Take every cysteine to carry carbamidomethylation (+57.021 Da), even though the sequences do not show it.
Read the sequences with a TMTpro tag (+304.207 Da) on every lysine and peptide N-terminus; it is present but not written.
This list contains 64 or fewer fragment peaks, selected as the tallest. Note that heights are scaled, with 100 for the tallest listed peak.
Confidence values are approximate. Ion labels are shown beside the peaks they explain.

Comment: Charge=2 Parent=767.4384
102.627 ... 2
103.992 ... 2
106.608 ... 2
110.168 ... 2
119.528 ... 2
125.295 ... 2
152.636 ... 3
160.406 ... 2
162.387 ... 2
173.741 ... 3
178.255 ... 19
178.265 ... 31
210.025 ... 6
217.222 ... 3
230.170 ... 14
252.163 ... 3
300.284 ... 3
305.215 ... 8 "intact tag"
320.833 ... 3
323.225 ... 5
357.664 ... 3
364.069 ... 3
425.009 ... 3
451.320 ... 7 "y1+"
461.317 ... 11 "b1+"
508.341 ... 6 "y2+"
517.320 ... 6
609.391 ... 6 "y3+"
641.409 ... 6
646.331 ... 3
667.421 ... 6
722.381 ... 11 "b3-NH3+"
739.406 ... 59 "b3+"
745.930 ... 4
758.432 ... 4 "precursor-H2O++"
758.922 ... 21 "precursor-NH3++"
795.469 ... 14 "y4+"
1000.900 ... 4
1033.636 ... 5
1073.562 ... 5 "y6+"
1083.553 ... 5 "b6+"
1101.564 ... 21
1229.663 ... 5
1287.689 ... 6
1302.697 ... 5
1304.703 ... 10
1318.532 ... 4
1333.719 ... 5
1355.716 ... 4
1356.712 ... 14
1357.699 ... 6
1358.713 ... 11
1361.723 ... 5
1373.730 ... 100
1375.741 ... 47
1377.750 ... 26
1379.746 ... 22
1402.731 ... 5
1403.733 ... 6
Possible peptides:
- RYDWTGK	99%
PTMs: only the fixed ones
Calculated mass: 1532.8597 Da
Error: +1.7 ppm
Explained intensity: 26%
Bonds covered: 5 of 6
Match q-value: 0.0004
Neutral mass: 1532.862 Da
Stretches of unproven order: Y2-D3

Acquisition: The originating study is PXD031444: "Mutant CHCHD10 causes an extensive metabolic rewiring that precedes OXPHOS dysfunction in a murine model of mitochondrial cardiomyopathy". The sample originates from Mus musculus. Sample conditions: material: heart. The protease here was trypsin. The spectra come from Orbitrap Fusion Lumos, and fragmentation was by HCD.